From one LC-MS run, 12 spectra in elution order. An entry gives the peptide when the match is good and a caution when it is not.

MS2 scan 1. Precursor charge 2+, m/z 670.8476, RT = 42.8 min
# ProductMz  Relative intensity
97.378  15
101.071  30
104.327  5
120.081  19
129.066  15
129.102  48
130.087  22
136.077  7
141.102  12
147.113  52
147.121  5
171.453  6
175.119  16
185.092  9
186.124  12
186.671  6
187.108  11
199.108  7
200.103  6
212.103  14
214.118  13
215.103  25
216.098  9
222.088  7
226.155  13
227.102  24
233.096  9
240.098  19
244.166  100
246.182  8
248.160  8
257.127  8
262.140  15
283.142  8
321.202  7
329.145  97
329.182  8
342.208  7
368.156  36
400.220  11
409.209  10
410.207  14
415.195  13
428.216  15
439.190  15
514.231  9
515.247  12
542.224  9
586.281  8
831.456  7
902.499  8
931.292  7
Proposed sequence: (-17.03)-QQQAAADKEAAVK
Probability: 85%
Lower-ranked matches: none in contention
Fragment annotation: 101.07 is imm Q; 129.10 is y1-H2O; 130.09 is y1-NH3; 147.11 is y1; 212.10 is a2; 214.12 is int AAA; 222.09 is b2-H2O; 240.10 is b2; 246.18 is y2; 329.15 is int AAAD; 329.18 is int KEA; 368.16 is b3; 400.22 is int KEAA; 439.19 is b4; 831.46 is y8; 902.50 is y9

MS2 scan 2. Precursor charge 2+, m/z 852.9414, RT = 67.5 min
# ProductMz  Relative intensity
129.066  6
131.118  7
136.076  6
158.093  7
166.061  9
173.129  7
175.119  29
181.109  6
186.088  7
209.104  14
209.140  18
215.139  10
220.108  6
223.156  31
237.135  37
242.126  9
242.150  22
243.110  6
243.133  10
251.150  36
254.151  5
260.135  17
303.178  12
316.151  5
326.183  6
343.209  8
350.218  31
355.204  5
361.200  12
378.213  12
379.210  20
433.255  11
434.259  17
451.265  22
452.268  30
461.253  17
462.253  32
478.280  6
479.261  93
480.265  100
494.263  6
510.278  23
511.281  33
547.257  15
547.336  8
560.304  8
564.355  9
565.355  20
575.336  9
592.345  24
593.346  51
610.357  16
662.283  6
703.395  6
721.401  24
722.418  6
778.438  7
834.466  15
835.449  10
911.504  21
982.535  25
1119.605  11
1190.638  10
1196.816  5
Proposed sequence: SDLQAAHAGGGAAALAPAR
Probability: 90%
Lower-ranked matches: none in contention
Fragment annotation: 158.09 is y1-NH3; 175.12 is y1; 316.15 is b3; 326.18 is y3-NH3; 343.21 is y3; 560.30 is y13++; 911.50 is y11; 982.54 is y12; 1119.61 is y13; 1190.64 is y14

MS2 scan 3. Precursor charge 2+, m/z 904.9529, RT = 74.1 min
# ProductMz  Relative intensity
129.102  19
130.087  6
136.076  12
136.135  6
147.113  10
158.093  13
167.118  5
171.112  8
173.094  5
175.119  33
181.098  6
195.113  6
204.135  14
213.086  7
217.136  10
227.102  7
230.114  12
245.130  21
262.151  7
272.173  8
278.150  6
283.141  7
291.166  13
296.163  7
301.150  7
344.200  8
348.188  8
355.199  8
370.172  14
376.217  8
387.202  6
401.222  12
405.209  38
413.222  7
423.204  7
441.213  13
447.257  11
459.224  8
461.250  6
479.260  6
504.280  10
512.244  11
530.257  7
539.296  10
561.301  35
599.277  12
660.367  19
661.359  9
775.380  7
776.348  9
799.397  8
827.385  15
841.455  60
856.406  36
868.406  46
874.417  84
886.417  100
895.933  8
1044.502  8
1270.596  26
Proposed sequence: (-17.03)-QTGLRPETSYASTTASR
Probability: 75%
Lower-ranked matches: none in contention
Fragment annotation: 136.08 is imm Y; 158.09 is y1-NH3; 175.12 is y1; 213.09 is b2; 262.15 is y2; 539.30 is b5; 856.41 is y8; 895.93 is prec-H2O++; 1044.50 is y10; 1270.60 is y12

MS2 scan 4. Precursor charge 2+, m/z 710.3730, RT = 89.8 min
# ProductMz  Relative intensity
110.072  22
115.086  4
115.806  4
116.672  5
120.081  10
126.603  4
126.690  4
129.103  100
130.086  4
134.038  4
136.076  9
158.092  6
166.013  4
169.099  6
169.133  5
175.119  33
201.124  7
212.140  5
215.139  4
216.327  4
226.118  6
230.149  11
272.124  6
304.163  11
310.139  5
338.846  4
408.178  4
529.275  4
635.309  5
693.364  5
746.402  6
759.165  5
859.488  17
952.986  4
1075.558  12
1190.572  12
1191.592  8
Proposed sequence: TKDTDLSLLEER
Probability: 95%
Lower-ranked matches: none in contention
Fragment annotation: 158.09 is y1-NH3; 175.12 is y1; 212.14 is b2-H2O; 230.15 is b2; 304.16 is y2; 529.28 is y9-H2O++; 746.40 is y6; 859.49 is y7; 1075.56 is y9; 1190.57 is y10

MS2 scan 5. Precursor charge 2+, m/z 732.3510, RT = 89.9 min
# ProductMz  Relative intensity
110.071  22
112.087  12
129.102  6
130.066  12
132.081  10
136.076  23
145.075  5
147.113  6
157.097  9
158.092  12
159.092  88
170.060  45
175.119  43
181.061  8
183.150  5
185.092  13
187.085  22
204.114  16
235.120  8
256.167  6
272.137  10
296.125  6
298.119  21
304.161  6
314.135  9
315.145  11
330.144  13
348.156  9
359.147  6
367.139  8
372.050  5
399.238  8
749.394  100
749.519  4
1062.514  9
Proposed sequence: WQSPTDPSYLNR
Probability: 75%
Lower-ranked matches: none in contention
Fragment annotation: 112.09 is imm R-NH3; 136.08 is imm Y; 157.10 is int SP-CO; 158.09 is y1-NH3; 159.09 is imm W; 175.12 is y1; 185.09 is int SP; 272.14 is y2-NH3; 296.13 is int PTD-H2O; 298.12 is b2-NH3; 314.14 is int PTD; 315.15 is b2; 330.14 is int PSY-H2O; 348.16 is int PSY; 749.39 is y6; 1062.51 is y9

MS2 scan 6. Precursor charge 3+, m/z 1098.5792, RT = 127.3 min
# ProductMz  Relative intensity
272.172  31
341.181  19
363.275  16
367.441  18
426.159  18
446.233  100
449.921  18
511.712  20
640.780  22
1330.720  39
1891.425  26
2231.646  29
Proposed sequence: LRHSSYFRVSPAPGPDEVNWSALWLRPR
Probability: 60%
Lower-ranked matches: none in contention
Fragment annotation: 272.17 is y2; 446.23 is b7++; 1330.72 is b11

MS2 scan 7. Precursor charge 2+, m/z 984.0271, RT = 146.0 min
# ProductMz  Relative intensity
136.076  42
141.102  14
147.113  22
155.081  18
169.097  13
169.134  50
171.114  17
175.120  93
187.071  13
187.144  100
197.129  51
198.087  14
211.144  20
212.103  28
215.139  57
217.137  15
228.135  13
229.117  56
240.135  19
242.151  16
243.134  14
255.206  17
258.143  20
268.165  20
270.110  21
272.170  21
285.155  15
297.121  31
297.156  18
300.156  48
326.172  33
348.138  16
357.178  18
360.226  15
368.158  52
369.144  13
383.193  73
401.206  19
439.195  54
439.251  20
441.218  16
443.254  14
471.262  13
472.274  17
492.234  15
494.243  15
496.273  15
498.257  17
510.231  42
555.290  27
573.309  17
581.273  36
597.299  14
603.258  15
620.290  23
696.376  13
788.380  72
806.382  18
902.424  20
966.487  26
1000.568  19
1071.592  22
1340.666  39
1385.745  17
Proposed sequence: TILDAIPVEINPAQSEEK
Probability: 90%
Lower-ranked matches: none in contention
Fragment annotation: 147.11 is y1; 187.14 is a2; 197.13 is b2-H2O; 215.14 is b2; 258.14 is y2-H2O; 297.16 is int PAQ; 300.16 is int LDA; 326.17 is int PVE; 357.18 is int EIN; 443.25 is b4; 492.23 is y4; 496.27 is b5-H2O; 603.26 is y5-NH3; 620.29 is y5; 788.38 is y7; 902.42 is y8; 1340.67 is y12

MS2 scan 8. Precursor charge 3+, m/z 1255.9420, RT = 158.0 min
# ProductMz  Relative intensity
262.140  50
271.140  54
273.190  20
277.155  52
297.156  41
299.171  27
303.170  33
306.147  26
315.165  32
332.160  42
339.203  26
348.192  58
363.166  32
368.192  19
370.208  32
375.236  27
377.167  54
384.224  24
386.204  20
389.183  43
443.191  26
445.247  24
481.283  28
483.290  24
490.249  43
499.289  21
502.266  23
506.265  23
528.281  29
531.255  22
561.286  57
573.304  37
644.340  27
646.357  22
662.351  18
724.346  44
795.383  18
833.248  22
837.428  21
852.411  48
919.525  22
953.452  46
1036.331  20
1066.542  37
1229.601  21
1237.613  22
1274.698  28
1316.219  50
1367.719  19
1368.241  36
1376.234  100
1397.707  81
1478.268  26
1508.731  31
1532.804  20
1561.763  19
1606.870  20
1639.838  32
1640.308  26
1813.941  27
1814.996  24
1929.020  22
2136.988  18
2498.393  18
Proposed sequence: unknown

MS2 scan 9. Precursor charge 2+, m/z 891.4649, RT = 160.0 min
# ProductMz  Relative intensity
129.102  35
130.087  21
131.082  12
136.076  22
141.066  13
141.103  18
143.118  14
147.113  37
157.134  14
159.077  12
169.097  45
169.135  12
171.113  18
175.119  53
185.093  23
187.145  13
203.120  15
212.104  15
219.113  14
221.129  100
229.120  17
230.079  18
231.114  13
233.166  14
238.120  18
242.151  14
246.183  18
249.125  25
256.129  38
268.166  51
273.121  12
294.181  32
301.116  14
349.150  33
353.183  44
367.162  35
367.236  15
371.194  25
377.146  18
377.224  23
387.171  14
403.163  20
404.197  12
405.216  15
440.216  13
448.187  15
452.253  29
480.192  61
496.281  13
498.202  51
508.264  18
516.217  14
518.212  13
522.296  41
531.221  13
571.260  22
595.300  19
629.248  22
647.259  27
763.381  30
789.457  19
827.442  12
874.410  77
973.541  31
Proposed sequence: TFGGDAFLPSPAVVEFK
Probability: 85%
Lower-ranked matches: none in contention
Fragment annotation: 129.10 is y1-H2O; 130.09 is y1-NH3; 147.11 is y1; 221.13 is a2; 230.08 is int GGD; 231.11 is b2-H2O; 238.12 is int SPA-H2O; 249.13 is b2; 256.13 is int SPA; 268.17 is int PAV; 294.18 is y2; 301.12 is int GGDA; 353.18 is int PSPA; 367.24 is int PAVV; 377.15 is int FGGD; 405.22 is y3-H2O; 452.25 is int PSPAV; 496.28 is int PAVVE; 522.30 is y4; 531.22 is b6-H2O; 789.46 is y7; 973.54 is y9

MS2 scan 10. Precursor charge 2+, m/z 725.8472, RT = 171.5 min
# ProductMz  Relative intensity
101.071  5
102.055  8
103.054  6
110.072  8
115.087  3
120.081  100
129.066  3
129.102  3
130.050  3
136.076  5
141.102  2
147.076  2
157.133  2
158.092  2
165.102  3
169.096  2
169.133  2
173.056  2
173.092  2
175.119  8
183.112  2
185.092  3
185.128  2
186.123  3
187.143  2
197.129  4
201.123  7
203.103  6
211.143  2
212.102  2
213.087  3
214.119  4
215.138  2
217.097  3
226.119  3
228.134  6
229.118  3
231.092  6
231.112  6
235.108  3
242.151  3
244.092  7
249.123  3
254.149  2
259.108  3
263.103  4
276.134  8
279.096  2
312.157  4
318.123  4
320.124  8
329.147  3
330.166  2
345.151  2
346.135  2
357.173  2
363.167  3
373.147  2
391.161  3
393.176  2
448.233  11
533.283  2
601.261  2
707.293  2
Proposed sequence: none found

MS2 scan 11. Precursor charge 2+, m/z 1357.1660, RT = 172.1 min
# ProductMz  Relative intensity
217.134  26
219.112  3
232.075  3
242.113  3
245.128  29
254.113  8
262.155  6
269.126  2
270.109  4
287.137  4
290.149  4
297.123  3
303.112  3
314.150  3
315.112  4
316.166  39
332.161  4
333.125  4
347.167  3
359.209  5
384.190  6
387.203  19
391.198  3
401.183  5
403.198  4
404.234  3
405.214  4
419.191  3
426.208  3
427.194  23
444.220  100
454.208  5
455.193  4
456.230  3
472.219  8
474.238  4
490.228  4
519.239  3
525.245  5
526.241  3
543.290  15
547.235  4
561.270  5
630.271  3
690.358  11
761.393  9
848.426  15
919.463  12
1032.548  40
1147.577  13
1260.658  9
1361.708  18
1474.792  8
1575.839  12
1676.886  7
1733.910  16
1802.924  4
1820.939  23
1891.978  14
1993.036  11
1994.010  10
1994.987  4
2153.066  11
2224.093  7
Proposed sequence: SSPFAAC(+57.02)TASGTTLTLDLASAFVPGDR
Probability: 99%
Lower-ranked matches: none in contention
Fragment annotation: 217.13 is int PF-CO; 219.11 is int FA; 232.08 is int AC(+57.02); 245.13 is int PF; 254.11 is b3-H2O; 270.11 is int PGD; 290.15 is y2; 303.11 is int AAC(+57.02); 314.15 is int SPF-H2O; 315.11 is int AC(+57.02)T-H2O; 316.17 is int PFA; 332.16 is int SPF; 333.13 is int AC(+57.02)T; 347.17 is y3; 387.20 is int PFAA; 391.20 is a4; 401.18 is b4-H2O; 403.20 is int SPFA; 405.21 is int SAFV; 419.19 is b4; 426.21 is y4-H2O; 427.19 is y4-NH3; 444.22 is y4; 472.22 is b5-H2O; 490.23 is b5; 543.29 is y5; 547.24 is int PFAAC(+57.02); 561.27 is b6; 690.36 is y6; 761.39 is y7; 848.43 is y8; 919.46 is y9; 1032.55 is y10; 1147.58 is y11; 1260.66 is y12; 1361.71 is y13; 1474.79 is y14; 1575.84 is y15; 1676.89 is y16; 1733.91 is y17; 1802.92 is y18-H2O; 1820.94 is y18; 1891.98 is y19; 1993.04 is y20; 2153.07 is y21; 2224.09 is y22

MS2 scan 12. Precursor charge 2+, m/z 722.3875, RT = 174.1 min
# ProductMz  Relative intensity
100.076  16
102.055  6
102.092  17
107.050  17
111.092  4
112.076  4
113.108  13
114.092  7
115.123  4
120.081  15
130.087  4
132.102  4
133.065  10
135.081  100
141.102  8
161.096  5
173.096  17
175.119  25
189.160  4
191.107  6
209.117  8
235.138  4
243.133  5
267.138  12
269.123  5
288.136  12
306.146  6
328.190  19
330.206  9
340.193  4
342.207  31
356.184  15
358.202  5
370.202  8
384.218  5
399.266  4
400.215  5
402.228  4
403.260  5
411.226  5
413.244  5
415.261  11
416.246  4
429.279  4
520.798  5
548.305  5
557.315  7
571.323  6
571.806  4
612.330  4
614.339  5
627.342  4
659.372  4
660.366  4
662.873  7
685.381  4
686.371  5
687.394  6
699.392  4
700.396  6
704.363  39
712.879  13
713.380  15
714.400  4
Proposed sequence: unidentified

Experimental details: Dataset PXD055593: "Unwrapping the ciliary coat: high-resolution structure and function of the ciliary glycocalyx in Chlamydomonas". The origin of the sample is Chlamydomonas reinhardtii. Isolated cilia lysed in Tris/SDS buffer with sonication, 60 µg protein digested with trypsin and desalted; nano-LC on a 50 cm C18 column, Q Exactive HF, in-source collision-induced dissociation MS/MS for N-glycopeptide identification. Recorded for this sample: strain: M32; genotype: wild type; material: isolated cilia. Proteins were proteolysed with trypsin. Fragmentation by HCD; spectra measured on Q Exactive HF.